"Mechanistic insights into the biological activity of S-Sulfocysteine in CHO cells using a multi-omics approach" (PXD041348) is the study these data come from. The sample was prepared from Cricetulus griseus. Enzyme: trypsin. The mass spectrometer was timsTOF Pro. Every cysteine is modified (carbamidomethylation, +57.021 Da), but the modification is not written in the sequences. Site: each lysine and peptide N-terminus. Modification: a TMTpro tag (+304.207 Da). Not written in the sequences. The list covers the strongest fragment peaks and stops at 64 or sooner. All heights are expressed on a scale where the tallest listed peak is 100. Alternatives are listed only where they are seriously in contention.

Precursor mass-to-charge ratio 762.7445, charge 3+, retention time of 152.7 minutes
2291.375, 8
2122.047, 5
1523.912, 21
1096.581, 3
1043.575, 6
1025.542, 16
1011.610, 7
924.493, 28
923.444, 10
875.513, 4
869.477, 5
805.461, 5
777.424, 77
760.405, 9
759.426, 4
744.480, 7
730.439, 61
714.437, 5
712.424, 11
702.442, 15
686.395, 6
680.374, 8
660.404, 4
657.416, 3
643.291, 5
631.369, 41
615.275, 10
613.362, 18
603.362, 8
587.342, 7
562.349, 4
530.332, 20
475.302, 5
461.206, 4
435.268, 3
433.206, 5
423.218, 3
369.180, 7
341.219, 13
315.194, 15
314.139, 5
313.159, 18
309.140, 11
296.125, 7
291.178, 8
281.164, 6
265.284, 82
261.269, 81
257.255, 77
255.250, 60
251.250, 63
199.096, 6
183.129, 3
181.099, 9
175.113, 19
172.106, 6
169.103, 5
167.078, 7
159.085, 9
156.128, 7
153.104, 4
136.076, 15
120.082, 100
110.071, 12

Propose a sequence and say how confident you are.
PGATVPTDFATFPSSAFLR (99%)

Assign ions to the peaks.
120.082 is immonium F | 433.206 is TFPS internal | 435.268 is y3+ | 461.206 is PTDF internal | 530.332 is b3+ | 613.362 is b4-H2O+ | 631.369 is b4+ | 680.374 is y6+ | 702.442 is a5+ | 712.424 is b5-H2O+ | 730.439 is b5+ | 759.426 is y7-H2O+ | 760.405 is y7-NH3+ | 777.424 is y7+ | 924.493 is y8+ | 1025.542 is y9+ | 1043.575 is b8+ | 1096.581 is y10+